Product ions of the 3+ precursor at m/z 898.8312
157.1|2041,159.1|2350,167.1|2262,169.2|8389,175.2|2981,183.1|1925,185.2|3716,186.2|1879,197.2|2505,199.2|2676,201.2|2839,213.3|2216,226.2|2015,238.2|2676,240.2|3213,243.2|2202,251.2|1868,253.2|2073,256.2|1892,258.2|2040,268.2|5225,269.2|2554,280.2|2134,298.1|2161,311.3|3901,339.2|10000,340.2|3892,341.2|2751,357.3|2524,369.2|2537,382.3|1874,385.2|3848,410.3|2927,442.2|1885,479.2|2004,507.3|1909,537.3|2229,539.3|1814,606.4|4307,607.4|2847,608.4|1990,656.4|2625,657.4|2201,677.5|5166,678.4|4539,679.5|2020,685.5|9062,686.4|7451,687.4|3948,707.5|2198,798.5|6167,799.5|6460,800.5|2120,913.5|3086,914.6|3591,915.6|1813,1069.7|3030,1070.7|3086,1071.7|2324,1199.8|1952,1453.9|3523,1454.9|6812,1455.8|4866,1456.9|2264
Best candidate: PAVAPAVAPTVAPVPSAEGVDIPVSNIR, 0.99
Mods: none
Elemental formula: C121H200N32O37
Error: -1.3 ppm
Intensity explained: 34%
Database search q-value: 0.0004
Protein's organism: Apis mellifera
Neutral mass: 2693.472 Da
Order taken from the database: P1-A2, P5-A6, P9-V14, P15-E18, G19-V20, P23-I27
Marked peaks: 157.1 = y1-H2O | 169.2 = b2 | 175.2 = y1 | 240.2 = a3 | 268.2 = b3 | 311.3 = a4 | 339.2 = b4 | 507.3 = b6 | 606.4 = b7 | 677.5 = b8 | 685.5 = y6 | 798.5 = y7 | 913.5 = y8 | 1069.7 = y10 | 1453.9 = y14

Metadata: Organism: Apis mellifera. Sample details: material: hemocytes; extract: cell-surface tryptic shaving peptides. Digest: trypsin. Note that the data were acquired on Orbitrap Exploris 240 with HCD fragmentation. Fragment m/z values are accurate only to about 0.5.